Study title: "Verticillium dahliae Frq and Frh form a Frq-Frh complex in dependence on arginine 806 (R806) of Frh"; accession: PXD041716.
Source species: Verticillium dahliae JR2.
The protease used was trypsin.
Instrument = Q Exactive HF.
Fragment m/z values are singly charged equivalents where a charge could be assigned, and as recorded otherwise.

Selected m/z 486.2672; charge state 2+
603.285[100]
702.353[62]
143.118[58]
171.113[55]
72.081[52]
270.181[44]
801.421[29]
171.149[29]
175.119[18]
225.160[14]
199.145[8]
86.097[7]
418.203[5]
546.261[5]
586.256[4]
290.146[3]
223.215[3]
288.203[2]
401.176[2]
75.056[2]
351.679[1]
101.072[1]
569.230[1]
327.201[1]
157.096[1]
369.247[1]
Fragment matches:
  72.081 imm. V
  86.097 imm. L/I
  101.072 imm. Q
  143.118 a2
  157.096 VG internal
  171.113 b2
  171.149 VV-28 internal
  175.119 y1
  199.145 VV internal
  270.181 b3
  290.146 y2
  351.679 y6^2
  369.247 b4
  401.176 y3-17
  418.203 y3
  546.261 y4
  586.256 y5-17
  603.285 y5
  702.353 y6
  801.421 y7
Sequence: GIVVGQQDR
Posterior probability: 0.99
Mods: none
Precursor mass error: +0.3 ppm
Share of listed intensity explained: 96%
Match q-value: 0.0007
Precursor neutral mass: 970.520 Da
Order not shown by the fragments: G1-I2